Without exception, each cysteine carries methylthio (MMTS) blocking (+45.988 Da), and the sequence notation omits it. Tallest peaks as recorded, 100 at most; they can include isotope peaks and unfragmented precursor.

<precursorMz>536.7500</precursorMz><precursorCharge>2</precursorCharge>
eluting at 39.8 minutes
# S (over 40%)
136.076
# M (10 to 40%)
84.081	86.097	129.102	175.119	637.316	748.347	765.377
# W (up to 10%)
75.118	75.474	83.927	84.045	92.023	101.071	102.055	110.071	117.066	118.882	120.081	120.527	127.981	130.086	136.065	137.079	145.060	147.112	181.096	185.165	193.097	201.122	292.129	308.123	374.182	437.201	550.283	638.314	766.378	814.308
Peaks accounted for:
y_1+ +R	175.119
y_3+ +CI	437.201
y_4+ +L	550.283
y_5+ +S	637.316
y_6+ +Q	765.377
b_2+ +SG	145.060
b_3+ +Y	308.123
y_6-NH3+	748.347
y_6-H2O++	374.182
a_2+	117.066
int(SL)	201.122
int(YQ)	292.129
Q-NH3 immonium	84.045
L/I immonium	86.097
Q immonium	101.071
Y immonium	136.076
Y immonium M+1	137.079
y_5+ M+1	638.314
y_6+ M+1	766.378
Suggested sequence: SGYQSLCIR [99%]
PTMs: only the fixed ones | Elemental formula: C44H73N13O14S2 | Calculated mass: 1071.4841 Da | Intensity explained: 73% | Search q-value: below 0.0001 | Protein match: Fatty acid synthase (LOC113465291, A0A3Q0J0F2) | Taxon: Diaphorina citri | Neutral mass: 1071.485 Da | Residues whose order the peaks leave open: S1-G2, C7-I8

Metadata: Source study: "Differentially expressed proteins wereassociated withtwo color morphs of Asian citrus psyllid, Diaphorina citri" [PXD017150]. The biological material was derived from Diaphorina citri. The sample was digested using trypsin. MS instrument: Q Exactive.